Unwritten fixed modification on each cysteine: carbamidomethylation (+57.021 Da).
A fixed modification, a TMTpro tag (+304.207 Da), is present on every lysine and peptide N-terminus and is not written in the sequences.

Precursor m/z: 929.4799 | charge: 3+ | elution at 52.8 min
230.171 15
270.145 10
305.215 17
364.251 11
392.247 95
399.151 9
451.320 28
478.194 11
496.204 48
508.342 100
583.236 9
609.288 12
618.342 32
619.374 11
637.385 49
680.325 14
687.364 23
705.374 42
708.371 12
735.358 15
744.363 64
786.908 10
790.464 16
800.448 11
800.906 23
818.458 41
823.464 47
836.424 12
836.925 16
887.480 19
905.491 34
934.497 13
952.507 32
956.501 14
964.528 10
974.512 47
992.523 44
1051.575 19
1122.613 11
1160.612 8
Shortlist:
1) SPESLSSPAM[+15.9949]EDLAVEWEGK (90%)
PTMs: oxidation on M10; Elemental formula: C109[13C]14H194N24[15N]4O42S; Backbone bonds with an ion: 14 of 19; Precursor neutral mass: 2785.418 Da; Residues whose order the peaks leave open: P2-E3, P8-A9, M10-L13
Fragment annotation:
tag ion: 305.22
a1: 364.25
b1: 392.25
y1: 451.32
y2: 508.34
b3: 618.34
y3-H2O: 619.37
y3: 637.39
b4-H2O: 687.36
b4: 705.37
a5: 790.46
b5-H2O: 800.45
b5: 818.46
y4: 823.46
b6-H2O: 887.48
b6: 905.49
y5-H2O: 934.50
y5: 952.51
a7: 964.53
b7-H2O: 974.51
b7: 992.52
y6: 1051.58
y7: 1122.61
b9: 1160.61

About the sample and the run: Sample source (organism): Rattus norvegicus. Recorded for this sample: material: whole brain. Protease: trypsin. Which instrument and fragmentation? Orbitrap Fusion and HCD.